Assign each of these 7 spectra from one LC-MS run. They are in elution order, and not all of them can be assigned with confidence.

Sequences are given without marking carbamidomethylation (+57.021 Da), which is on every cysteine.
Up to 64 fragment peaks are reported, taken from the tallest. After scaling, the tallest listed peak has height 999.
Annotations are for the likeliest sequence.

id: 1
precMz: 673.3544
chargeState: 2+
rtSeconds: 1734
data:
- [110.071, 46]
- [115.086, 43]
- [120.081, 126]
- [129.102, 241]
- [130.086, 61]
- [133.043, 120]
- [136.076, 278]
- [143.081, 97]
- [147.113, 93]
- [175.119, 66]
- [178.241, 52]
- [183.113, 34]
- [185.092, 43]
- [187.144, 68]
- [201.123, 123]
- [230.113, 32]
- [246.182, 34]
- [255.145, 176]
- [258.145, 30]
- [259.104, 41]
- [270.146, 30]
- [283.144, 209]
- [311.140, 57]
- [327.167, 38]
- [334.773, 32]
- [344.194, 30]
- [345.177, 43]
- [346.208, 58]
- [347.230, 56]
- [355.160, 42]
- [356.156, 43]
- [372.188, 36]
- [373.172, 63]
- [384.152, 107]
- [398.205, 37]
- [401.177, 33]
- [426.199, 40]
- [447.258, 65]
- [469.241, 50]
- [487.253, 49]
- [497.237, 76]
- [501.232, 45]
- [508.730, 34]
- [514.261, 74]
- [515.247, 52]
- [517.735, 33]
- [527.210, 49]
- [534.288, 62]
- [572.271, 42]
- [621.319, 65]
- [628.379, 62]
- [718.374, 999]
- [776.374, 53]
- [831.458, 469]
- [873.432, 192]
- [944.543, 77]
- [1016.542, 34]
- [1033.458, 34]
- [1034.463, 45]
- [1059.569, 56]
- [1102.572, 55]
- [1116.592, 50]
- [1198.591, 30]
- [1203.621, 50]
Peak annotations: y1 +K = 147.113, y4 +GAA = 346.208, y5 +T = 447.258, y6 +S = 534.288, y7 +S = 621.319, y8 +P = 718.374, y9 +I = 831.458, y10 +I = 944.543, y11 +N(+0.98) = 1059.569, y12 +G = 1116.592, y13 +S = 1203.621, b2 +AA = 143.081, b3 +S = 230.113, b6 +GN(+0.98)I = 515.247, y1-H2O = 129.102, y1-NH3 = 130.086, y2-NH3 = 201.123, b5-H2O = 384.152, b6-H2O = 497.237, a2 = 115.086, a6 = 487.253, internal-PS = 185.092, internal-SGN(+0.98)I = 373.172, internal-PSSTGA = 501.232
Suggested sequence: AASGN(+0.98)IIPSSTGAAK 0.98
Modified residues: deamidation on N5 | Monoisotopic mass: 1344.6885 Da | Precursor error: +4.3 ppm | Share of listed intensity explained: 54% | Bond coverage: 11 of 14 | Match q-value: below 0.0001

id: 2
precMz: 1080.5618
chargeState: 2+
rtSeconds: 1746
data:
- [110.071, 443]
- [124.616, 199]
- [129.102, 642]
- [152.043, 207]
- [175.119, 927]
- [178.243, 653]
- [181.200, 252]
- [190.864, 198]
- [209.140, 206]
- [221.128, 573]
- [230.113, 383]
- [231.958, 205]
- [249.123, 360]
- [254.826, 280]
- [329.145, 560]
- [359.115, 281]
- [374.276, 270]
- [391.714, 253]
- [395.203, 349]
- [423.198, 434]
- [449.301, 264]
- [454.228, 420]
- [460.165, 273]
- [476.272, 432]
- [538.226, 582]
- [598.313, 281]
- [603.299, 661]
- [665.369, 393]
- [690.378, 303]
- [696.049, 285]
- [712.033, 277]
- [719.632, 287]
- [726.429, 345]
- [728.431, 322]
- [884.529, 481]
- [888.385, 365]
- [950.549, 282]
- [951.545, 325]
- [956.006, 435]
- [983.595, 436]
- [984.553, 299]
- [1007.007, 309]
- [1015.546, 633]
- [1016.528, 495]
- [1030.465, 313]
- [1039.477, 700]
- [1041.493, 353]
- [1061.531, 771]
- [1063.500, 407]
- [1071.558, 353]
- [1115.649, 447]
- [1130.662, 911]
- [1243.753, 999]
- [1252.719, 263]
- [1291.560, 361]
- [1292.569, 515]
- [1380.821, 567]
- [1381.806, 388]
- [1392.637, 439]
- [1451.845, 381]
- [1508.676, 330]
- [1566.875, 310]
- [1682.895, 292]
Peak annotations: y3 +VKK = 374.276, y6 +PEQ = 728.431, y7 +R = 884.529, y8 +V = 983.595, y9 +F = 1130.662, y10 +L = 1243.753, y11 +H = 1380.821, y12 +A = 1451.845, y12 2+ = 726.429, y13 +D = 1566.875, y16 2+ +TQD = 956.006, b2 +TF = 249.123, b17 2+ = 1007.007, y1-H2O = 129.102, a2 = 221.128, parent-NH3 2+ = 1071.558, internal-PEQV = 454.228, internal-TQDD = 460.165, H immonium = 110.071
Suggested sequence: TFTQDDAHLFVRPEQVKK with an M+1 precursor 0.99
Modified residues: none | Monoisotopic mass: 2158.1171 Da | Share of listed intensity explained: 34% | Bond coverage: 11 of 17 | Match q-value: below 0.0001 | Source protein: Threonine--tRNA ligase (thrS, A0A0S3UHV0) | Protein's organism: Prevotella intermedia

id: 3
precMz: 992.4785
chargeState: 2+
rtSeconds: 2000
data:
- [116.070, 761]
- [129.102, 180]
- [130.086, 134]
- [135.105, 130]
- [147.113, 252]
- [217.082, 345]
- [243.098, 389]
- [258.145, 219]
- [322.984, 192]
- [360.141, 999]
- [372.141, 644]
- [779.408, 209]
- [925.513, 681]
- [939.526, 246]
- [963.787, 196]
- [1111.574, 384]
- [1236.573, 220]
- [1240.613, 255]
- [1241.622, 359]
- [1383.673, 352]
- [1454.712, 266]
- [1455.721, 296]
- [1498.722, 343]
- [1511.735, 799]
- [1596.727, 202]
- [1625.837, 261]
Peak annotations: y1 +K = 147.113, y8 = 925.513, y10 +GE = 1111.574, y11 +E = 1240.613, y12 +E(+14.02) = 1383.673, y13 +A = 1454.712, y14 +G = 1511.735, b2 +TD = 217.082, b3 +E(+14.02) = 360.141, y1-H2O = 129.102, y1-NH3 = 130.086, y2-H2O = 258.145, y11 iso1 = 1241.622, y13 iso1 = 1455.721
Suggested sequence: TDE(+14.02)LGAE(+14.02)EGEPRPADIEK 0.85
Modified residues: methylation on E3 and methylation on E7 | Monoisotopic mass: 1982.9433 Da | Precursor error: -0.4 ppm | Share of listed intensity explained: 59% | Bond coverage: 9 of 17 | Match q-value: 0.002

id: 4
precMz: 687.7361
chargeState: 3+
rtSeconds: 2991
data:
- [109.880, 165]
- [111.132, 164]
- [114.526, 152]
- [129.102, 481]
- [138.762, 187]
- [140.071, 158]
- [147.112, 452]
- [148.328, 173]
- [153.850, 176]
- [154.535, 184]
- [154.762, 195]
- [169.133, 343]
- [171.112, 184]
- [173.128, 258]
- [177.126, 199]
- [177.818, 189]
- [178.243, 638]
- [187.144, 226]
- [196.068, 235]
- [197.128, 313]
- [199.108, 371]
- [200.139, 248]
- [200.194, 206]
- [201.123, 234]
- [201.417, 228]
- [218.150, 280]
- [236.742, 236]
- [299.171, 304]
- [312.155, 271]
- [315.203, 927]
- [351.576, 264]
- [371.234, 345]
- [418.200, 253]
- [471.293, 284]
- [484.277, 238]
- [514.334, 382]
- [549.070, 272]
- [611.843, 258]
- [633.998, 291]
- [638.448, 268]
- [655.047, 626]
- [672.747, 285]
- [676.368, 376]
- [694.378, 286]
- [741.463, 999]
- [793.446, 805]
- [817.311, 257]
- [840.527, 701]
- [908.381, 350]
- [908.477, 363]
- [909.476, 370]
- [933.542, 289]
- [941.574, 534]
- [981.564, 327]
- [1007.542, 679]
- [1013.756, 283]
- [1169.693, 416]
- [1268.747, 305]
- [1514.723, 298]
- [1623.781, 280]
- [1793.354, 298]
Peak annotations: y1 +K = 147.112, y2 +A = 218.150, y3 +P = 315.203, y5 +AK = 514.334, y7 +NL = 741.463, y7 2+ = 371.234, y8 +V = 840.527, y9 +T = 941.574, y9 2+ = 471.293, y11 +DL = 1169.693, y12 +V = 1268.747, y19 2+ = 981.564, b2 +VP = 197.128, b7 = 694.378, b8 +V = 793.446, b10 +VD = 1007.542, y1-H2O = 129.102, y2-H2O = 200.139, y2-NH3 = 201.123, b7-H2O = 676.368, a2 = 169.133, internal-PT-CO = 171.112, internal-PT = 199.108, internal-NLA = 299.171, internal-TLD(-18.01) = 312.155
Suggested sequence: VPTLD(-18.01)VSVVDLTVNLAKPAK 0.45 / VPTLDVS(-18.01)VVDLTVNLAKPAK 0.20 / VPT(-18.01)LDVSVVDLTVNLAKPAK 0.20
The fragments leave the site open.

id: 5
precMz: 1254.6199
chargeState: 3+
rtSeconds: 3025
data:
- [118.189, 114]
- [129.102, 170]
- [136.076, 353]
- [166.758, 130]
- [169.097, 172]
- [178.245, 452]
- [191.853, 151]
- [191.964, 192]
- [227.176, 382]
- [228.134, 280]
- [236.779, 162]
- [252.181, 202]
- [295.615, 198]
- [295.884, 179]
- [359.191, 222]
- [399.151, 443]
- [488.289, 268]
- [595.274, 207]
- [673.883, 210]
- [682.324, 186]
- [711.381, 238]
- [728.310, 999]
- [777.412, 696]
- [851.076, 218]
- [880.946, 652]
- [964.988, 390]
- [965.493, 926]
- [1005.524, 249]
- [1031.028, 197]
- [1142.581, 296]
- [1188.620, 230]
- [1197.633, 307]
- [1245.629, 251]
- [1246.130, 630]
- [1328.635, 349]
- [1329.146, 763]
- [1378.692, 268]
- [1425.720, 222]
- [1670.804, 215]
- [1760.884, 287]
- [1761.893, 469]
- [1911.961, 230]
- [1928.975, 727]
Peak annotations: y7 = 777.412, y9 +LD = 1005.524, y10 +H = 1142.581, y16 = 1760.884, y16 2+ = 880.946, y18 +PA = 1928.975, y18 2+ = 964.988, y25 2+ = 1328.635, b4 = 359.191, internal-PADD = 399.151, Y immonium = 136.076, y18 2+ iso1 = 965.493, y25 2+ iso1 = 1329.146, y16 iso1 = 1761.893
Suggested sequence: GSITSVQAVYVPADDLTDPAPATTFTHLDATTELSR with an M+1 precursor 0.45 / GSITSVQ(+0.98)AVYVPADDLTDPAPATTFTHLDATTELSR 0.15
The 1 Da shift has two readings: isotope or deamidation.

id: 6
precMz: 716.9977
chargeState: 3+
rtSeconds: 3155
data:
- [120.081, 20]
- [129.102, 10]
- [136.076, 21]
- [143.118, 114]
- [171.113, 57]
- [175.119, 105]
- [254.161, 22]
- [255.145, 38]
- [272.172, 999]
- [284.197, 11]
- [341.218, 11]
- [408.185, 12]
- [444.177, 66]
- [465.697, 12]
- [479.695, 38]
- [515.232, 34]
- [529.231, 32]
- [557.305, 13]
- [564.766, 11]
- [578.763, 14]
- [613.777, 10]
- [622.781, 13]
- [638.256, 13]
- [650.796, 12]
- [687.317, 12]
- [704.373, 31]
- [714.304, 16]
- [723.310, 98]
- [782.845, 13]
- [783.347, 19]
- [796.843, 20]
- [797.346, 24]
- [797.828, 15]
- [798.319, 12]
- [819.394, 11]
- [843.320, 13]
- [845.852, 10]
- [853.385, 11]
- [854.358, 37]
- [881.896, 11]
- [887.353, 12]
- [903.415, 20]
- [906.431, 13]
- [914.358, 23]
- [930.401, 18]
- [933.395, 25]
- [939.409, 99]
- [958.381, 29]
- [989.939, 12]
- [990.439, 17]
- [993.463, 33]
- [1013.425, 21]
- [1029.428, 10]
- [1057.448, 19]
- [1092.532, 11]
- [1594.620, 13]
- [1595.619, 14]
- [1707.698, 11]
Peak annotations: y1 +R = 175.119, y2 +P = 272.172, y5 +LGD = 557.305, y6 +F = 704.373, y7 +D = 819.394, y8 +S = 906.431, y9 +S = 993.463, y10 +V = 1092.532, y17 2+ = 933.395, y18 2+ +L = 989.939, b2 +GI = 171.113, b3 +L = 284.197, b4 +G = 341.218, b8 = 887.353, b9 +A = 958.381, b10 +V = 1057.448, y2-H2O = 254.161, y2-NH3 = 255.145, a2 = 143.118, F immonium = 120.081, Y immonium = 136.076, y18 2+ iso1 = 990.439
Suggested sequence: GILGYTEDAVVSSDFLGDPR and a calcium ion in place of two protons (+37.947 Da), position not fixed by the fragments 0.90

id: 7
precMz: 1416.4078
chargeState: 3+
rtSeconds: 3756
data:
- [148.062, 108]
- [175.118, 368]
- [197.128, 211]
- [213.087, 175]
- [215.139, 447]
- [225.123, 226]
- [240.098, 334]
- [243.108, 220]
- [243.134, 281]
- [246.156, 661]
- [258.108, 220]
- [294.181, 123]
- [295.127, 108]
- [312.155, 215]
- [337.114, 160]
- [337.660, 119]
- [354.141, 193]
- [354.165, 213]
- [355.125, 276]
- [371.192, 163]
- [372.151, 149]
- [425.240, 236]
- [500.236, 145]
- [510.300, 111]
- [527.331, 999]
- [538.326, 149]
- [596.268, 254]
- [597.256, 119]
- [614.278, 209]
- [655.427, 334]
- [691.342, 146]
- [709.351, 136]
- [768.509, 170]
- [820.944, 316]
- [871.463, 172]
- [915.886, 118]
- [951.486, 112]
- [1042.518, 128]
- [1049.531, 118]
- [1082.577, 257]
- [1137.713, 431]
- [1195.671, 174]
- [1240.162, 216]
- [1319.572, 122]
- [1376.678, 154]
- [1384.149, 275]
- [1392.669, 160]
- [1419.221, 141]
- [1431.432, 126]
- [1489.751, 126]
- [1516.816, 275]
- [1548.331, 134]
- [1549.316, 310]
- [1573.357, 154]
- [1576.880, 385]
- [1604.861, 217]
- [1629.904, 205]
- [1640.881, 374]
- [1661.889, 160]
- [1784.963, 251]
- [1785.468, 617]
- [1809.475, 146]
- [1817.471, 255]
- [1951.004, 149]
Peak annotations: y1 +R = 175.118, y2 +A = 246.156, y5 +PAL = 527.331, y6 +K = 655.427, y7 +L = 768.509, y11 = 1137.713, y16 = 1640.881, y16 2+ = 820.944, y17 2+ +T = 871.463, y31 2+ = 1604.861, b2 +EI = 243.134, b4 +EQ = 500.236, b5 +N = 614.278, y5-NH3 = 510.300, y16-CH4SO = 1576.880, b2-H2O = 225.123, b3-H2O = 354.165, b5-H2O = 596.268, b5-NH3 = 597.256, a2 = 215.139, internal-PD = 213.087, internal-EQ-H2O = 240.098, internal-QN = 243.108, internal-EQ = 258.108, internal-PDV = 312.155, internal-EQN-H2O = 354.141, internal-IEQ = 371.192, internal-EQN = 372.151, internal-PDVI = 425.240, internal-PDVII = 538.326
Suggested sequence: EIEQNPDVIIFIDEIHTLIGAGSTPGSM(+15.99)DAANILKPALAR with an M+1 precursor 0.50 / EIEQNPDVIIFIDEIHTLIGAGSTP(+15.99)GSMDAANILKPALAR with an M+1 precursor 0.35
The fragments leave the site open.

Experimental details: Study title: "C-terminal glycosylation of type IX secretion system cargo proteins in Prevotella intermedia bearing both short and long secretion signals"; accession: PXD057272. Biological source: Prevotella intermedia ATCC 25611 = DSM 20706. Conditions of this sample: strain: ATCC 25611; medium: brain-heart infusion and tryptic soy broth with hemin, vitamin K and cysteine; time: 24 h growth. Digestion was done with trypsin. Acquisition was done on Orbitrap Fusion Lumos.